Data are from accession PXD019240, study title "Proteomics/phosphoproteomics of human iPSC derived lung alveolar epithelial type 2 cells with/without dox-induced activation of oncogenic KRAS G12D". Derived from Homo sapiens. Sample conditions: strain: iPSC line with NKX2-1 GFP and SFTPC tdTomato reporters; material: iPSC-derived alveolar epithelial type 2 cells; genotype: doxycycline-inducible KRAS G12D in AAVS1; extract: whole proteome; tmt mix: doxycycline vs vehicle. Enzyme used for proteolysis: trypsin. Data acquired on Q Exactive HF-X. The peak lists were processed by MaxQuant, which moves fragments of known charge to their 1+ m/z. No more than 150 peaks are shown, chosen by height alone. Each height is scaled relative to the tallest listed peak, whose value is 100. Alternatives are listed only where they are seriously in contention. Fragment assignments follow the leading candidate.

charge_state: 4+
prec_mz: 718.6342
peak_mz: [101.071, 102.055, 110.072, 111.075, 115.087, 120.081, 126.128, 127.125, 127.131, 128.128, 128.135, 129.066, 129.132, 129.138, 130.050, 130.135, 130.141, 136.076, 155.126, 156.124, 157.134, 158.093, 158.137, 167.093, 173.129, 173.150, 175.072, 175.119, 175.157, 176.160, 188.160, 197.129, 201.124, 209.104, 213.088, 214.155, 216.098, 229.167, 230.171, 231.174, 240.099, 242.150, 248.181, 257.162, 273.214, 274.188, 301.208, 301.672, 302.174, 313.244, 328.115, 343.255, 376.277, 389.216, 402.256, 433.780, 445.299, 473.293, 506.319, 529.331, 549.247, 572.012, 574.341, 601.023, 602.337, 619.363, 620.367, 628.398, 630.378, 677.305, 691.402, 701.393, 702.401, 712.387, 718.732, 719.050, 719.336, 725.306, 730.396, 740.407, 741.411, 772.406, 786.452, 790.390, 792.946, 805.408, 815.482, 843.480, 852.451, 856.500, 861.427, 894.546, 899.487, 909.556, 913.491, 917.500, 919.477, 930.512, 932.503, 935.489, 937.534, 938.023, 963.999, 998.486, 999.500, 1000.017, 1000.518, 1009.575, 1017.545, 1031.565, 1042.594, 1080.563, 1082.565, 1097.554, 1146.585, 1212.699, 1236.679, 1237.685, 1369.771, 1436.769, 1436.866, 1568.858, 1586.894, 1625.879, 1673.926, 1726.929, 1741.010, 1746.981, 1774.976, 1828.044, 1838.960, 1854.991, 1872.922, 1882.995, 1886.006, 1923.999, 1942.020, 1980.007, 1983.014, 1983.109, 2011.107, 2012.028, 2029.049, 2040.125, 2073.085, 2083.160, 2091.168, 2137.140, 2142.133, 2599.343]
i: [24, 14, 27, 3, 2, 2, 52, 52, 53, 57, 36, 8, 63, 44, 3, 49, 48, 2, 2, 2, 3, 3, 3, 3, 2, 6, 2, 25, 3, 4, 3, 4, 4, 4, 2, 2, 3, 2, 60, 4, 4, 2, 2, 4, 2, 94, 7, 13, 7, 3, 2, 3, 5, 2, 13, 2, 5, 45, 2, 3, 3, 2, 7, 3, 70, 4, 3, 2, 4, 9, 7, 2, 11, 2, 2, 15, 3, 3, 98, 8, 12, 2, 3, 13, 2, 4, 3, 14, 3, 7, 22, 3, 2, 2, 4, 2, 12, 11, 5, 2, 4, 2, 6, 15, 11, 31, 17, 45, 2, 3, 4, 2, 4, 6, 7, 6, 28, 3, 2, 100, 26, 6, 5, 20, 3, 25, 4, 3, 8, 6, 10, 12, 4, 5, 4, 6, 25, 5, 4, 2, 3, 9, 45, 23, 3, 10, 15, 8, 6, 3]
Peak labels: 175.12 (y1+ +R), 274.19 (y2+ +V), 389.22 (y3+ +D), 549.25 (y4+ +C(+57.02)), 677.31 (y5+ +Q), 790.39 (y6+ +I), 861.43 (y7+ +A), 998.49 (y8+ +H), 1097.55 (y9+ +V), 1568.86 (y11+ +NK(+229.16)), 1625.88 (y12+ +G), 1726.93 (y13+ +T), 1854.99 (y14+ +Q), 1942.02 (y15+ +S), 2029.05 (y16+ +S), 2142.13 (y17+ +I), 301.21 (b1+ +(+229.16)-A), 402.26 (b2+ +T), 473.29 (b3+ +A), 602.34 (b4+ +E), 730.40 (b5+ +Q), 843.48 (b6+ +I), 930.51 (b7+ +S), 1017.55 (b8+ +S), 1774.98 (b13+), 937.53 (b14++ +V), 2011.11 (b15+ +H), 158.09 (y1-NH3+), 257.16 (y2-NH3+), 919.48 (y14-NH3++), 1924.00 (y15-H2O+), 2012.03 (y16-NH3+), 712.39 (b5-H2O+), 913.49 (b7-NH3+), 273.21 (a1+), 445.30 (a3+), 574.34 (a4+), 702.40 (a5+), 815.48 (a6+), 1746.98 (a13+), 1983.11 (a15+), 173.13 (internal IS-CO), 175.07 (internal SS), 201.12 (internal IS), 209.10 (internal HA), 214.16 (internal QI-CO), 216.10 (internal SQ), 242.15 (internal QI), 529.33 (internal GNK(+229.16)), 628.40 (internal GNK(+229.16)V), 630.38 (internal TGNK(+229.16)), 101.07 (Q immonium), 102.06 (E immonium), 110.07 (H immonium), 230.17 (intact tag), 126.13 (tag reporter), 127.13 (tag reporter), 127.13 (tag reporter), 128.13 (tag reporter), 128.14 (tag reporter), 129.13 (tag reporter), 129.14 (tag reporter), 130.14 (tag reporter), 130.14 (tag reporter), 111.08 (H immonium isotope), 231.17 (intact tag isotope)
Possible peptides:
1. (+229.16)-ATAEQISSQTGNK(+229.16)VHAIQC(+57.02)DVR (prob. 99%)
Calculated monoisotopic mass: 2870.5074 Da
Error: +0.1 ppm
Cleavages seen: 20 of 21
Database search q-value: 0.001
Protein: 2,4-dienoyl-CoA reductase [(3E)-enoyl-CoA-producing], mitochondrial (DECR1, Q16698)
Protein positions: 98-119
Organism: Homo sapiens